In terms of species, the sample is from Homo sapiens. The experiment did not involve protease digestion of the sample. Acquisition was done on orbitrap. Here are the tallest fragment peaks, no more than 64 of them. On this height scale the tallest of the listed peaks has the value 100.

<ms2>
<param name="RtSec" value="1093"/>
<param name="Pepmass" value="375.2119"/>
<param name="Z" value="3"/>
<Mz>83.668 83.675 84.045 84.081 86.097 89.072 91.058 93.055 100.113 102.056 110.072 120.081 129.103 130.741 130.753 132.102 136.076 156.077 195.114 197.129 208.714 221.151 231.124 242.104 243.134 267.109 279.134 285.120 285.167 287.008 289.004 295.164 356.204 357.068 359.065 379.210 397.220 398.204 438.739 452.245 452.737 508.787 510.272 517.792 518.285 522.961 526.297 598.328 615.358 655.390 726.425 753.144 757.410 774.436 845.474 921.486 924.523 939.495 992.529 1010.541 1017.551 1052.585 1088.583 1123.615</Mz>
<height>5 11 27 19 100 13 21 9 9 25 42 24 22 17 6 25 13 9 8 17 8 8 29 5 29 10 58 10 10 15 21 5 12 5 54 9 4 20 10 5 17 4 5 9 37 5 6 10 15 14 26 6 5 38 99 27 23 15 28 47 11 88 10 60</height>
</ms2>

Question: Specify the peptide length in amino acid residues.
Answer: 9 residues.

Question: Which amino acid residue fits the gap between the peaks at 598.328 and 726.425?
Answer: Here the gap is 128.097, a match for lysine (K) with its residue mass of 128.095.

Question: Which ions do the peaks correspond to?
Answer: 132.102 [y1 +L], 398.204 [y3 +HE], 526.297 [y4 +K], 924.523 [y7 +RLE], 1052.585 [y8 +Q], 356.204 [b3 +AQR], 598.328 [b5 +LE], 726.425 [b6 +K], 992.529 [b8 +HE], 243.134 [y2-H2O], 517.792 [y8-H2O++], 518.285 [y8-NH3++], 845.474 [b7-H2O], 1123.615 [precursor], 267.109 [int(HE)], 285.167 [int(QR)], 84.045 [immonium E-H2O], 84.081 [immonium K-NH3], 86.097 [immonium L/I], 102.056 [immonium E], 110.072 [immonium H]

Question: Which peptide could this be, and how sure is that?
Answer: AQRLEKHEL 0.99